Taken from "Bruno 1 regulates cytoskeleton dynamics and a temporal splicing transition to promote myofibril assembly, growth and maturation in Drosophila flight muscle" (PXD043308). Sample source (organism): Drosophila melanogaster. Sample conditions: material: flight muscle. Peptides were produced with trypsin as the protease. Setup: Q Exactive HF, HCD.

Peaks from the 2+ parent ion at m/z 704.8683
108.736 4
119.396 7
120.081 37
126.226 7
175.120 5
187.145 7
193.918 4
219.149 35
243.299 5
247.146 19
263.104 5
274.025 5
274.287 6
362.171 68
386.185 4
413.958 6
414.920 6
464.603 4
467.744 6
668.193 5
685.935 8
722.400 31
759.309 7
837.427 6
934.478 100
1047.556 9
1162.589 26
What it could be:
* VFDLPDFLTWR | confident
Modified residues: none
Elemental formula: C69H97N15O17
Error: +2.4 ppm
Intensity explained: 80%
Cleavages seen: 6 of 10
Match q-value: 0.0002
Observed mass: 1407.722 Da
Ions assigned: 120.081 = immonium F, 175.120 = y_1, 219.149 = a_2, 247.146 = b_2, 263.104 = internal FD, 362.171 = b_3, 467.744 = y_7^2, 722.400 = y_5, 837.427 = y_6, 934.478 = y_7, 1047.556 = y_8, 1162.589 = y_9